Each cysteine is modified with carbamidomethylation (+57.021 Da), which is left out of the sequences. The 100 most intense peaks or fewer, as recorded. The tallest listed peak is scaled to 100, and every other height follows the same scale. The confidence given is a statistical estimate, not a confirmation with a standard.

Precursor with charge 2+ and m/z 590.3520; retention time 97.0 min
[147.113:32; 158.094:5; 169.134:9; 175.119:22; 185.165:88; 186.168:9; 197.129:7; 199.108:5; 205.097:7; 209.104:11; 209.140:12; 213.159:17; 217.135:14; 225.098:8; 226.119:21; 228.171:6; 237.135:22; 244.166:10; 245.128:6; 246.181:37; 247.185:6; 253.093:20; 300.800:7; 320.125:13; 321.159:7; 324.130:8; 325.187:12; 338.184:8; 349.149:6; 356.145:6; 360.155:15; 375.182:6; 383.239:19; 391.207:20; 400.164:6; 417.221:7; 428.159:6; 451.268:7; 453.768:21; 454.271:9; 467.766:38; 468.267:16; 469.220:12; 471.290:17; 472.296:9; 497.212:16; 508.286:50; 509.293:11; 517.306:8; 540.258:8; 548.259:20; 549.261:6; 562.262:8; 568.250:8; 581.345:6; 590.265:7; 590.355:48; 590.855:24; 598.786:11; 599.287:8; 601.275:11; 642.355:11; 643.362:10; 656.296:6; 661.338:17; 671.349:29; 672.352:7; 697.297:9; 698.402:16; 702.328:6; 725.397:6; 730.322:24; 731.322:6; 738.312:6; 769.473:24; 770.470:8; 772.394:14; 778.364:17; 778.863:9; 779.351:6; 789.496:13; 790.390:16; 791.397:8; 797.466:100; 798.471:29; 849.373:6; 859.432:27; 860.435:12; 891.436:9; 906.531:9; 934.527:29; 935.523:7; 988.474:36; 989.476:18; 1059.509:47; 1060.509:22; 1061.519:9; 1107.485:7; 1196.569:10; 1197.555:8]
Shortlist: {"FSRPPLVHVK": "firm"}
Mods: none | Elemental formula: C56H90N16O12 | Calculated monoisotopic mass: 1178.6924 Da | Explained intensity: 32% | Bonds covered: 5 of 9 | Source protein: Sulfotransferase 1A1 (Sult1a1, P17988) | Residues: 3-12 | Observed mass: 1178.689 Da | Specificity: one end was not made by the enzyme
Matched peaks: 797.466 b7, 590.355 parent^2, 467.766 b8^2, 246.181 y2, 147.113 y1, 934.527 b8, 798.471 b7 M+1, 590.855 parent^2 M+1, 769.473 a7, 391.207 b3, 383.239 y3, 468.267 b8^2 M+1, 698.402 b6, 789.496 y7, 906.531 a8, 770.470 a7 M+1, 517.306 b9^2, 935.523 b8 M+1, 247.185 y2 M+1, 228.171 y2-H2O, 581.345 parent-H2O^2

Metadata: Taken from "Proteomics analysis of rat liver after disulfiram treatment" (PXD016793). The origin of the sample is Rattus norvegicus. Conditions of this sample: strain: Sprague-Dawley; material: liver; treatment: none (standard diet alone); dose: 0 mg/kg body weight; medium: standard diet; time: 12 weeks. For digestion, trypsin was used. MS instrument: Q Exactive | fragmentation: HCD.